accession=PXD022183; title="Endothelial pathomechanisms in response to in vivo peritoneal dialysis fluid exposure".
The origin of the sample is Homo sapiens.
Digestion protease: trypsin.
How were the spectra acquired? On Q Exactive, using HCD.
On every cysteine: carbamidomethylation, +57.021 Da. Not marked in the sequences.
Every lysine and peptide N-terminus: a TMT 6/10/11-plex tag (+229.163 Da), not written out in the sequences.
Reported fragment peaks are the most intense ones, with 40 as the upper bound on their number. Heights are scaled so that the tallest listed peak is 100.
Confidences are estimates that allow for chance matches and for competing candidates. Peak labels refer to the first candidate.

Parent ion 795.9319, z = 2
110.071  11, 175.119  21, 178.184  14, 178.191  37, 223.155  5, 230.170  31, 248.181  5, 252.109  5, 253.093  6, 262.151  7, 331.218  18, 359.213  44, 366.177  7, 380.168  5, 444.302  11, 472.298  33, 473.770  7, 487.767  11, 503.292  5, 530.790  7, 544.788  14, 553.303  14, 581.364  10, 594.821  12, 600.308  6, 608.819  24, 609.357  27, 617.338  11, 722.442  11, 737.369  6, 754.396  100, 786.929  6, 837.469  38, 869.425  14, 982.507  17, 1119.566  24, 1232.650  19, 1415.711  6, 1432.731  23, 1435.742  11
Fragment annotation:
754.396 y6
359.213 b1
837.469 b5
472.298 b2
230.170 intact tag
609.357 b3
1119.566 y9
608.819 b8²⁺
175.119 y1
1232.650 y10
331.218 a1
982.507 y8
544.788 b7²⁺
869.425 y7
487.767 b6²⁺
444.302 a2
110.071 imm. H
617.338 y5
722.442 b4
581.364 a3
262.151 y2
366.177 int(HLD)
600.308 y5-NH3
786.929 prec-H2O²⁺
737.369 y6-NH3
253.093 int(DH)
503.292 y4
380.168 int(HNQ)
252.109 int(HN)
Candidate: ELHLDHNQISR (prob. 0.99)
Modifications: only the fixed ones
Precursor error: +1.0 ppm
Explained intensity: 79%
Bonds covered: 10 of 10
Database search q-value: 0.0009
Observed mass: 1589.849 Da